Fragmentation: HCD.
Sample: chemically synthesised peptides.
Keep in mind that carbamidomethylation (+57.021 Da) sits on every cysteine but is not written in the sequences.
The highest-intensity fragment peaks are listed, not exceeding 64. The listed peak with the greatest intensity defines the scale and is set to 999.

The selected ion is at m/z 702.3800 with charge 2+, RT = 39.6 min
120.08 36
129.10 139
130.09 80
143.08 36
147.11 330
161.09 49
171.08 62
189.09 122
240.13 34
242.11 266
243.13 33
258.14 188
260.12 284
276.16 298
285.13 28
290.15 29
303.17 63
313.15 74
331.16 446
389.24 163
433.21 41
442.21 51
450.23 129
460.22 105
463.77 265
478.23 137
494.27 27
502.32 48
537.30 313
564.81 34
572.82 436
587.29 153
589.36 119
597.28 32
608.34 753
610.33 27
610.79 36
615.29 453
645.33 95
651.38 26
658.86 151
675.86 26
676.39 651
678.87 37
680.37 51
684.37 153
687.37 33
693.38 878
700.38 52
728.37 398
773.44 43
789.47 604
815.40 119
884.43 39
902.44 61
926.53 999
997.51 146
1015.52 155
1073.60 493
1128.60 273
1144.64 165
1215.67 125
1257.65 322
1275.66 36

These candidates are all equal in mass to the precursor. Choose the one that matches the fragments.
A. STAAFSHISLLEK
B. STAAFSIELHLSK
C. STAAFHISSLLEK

Option C. Matched ions (b and y): 24 for A, 15 for B and 28 for C.

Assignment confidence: 0.99
Labelled peaks: 120.08 is imm(F); 129.10 is y1-H2O; 130.09 is y1-NH3; 143.08 is int. AA; 147.11 is y1; 161.09 is a2; 171.08 is b2-H2O; 189.09 is b2; 242.11 is b3-H2O; 243.13 is int. LE; 258.14 is y2-H2O; 260.12 is b3; 276.16 is y2; 285.13 is int. FH; 290.15 is int. AAF; 303.17 is a4; 313.15 is b4-H2O; 331.16 is b4; 389.24 is y3; 450.23 is a5; 460.22 is b5-H2O; 463.77 is y8^2; 478.23 is b5; 502.32 is y4; 537.30 is y9^2; 564.81 is b11^2; 572.82 is y10^2; 587.29 is a6; 589.36 is y5; 597.28 is b6-H2O; 608.34 is y11^2; 615.29 is b6; 658.86 is y12^2; 676.39 is y6; 693.38 is p-H2O^2; 700.38 is a7; 728.37 is b7; 789.47 is y7; 815.40 is b8; 884.43 is b9-H2O; 902.44 is b9; 926.53 is y8; 997.51 is b10-H2O; 1015.52 is b10; 1073.60 is y9; 1128.60 is b11; 1144.64 is y10; 1215.67 is y11; 1257.65 is b12